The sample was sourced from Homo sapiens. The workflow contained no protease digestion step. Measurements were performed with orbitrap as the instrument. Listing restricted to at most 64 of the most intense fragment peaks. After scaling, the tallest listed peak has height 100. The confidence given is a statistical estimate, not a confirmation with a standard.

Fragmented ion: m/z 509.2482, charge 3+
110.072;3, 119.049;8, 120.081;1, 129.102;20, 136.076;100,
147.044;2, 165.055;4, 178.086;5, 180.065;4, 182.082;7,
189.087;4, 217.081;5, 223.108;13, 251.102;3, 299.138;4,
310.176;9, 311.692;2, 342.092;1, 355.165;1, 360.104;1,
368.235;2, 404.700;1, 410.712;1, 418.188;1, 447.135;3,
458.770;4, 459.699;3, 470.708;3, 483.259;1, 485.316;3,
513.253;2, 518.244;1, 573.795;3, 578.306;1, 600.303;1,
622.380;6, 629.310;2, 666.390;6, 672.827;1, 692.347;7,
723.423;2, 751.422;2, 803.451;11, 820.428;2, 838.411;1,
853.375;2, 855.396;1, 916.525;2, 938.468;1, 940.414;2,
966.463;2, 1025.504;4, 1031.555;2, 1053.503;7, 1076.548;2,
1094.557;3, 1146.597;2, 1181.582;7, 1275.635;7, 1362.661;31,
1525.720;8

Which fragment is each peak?
ion	m/z
y1	182.08
y2	310.18
y5	666.39
y6	803.45
y7	916.53
y7++	458.77
y8	1031.56
y9	1146.60
y9++	573.80
y10	1275.64
y11	1362.66
b2	251.10
b11++	672.83
y10-H2O++	629.31
a2	223.11
precursor	1525.72
internal SE-CO	189.09
internal SE	217.08
internal EDD-H2O	342.09
internal EDD	360.10
internal SEDD	447.14
internal RSIK	485.32
Imm-H	110.07
Imm-Y	136.08

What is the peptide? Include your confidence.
{"YSEDDIHRSIKY": "almost certain"}

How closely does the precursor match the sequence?
Against the calculated m/z of 509.2476, the error is +1.2 ppm.

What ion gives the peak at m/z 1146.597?
Ion: y9. m/z: 1146.597. Corresponds to the last 9 residues (DDIHRSIKY), charge 1+.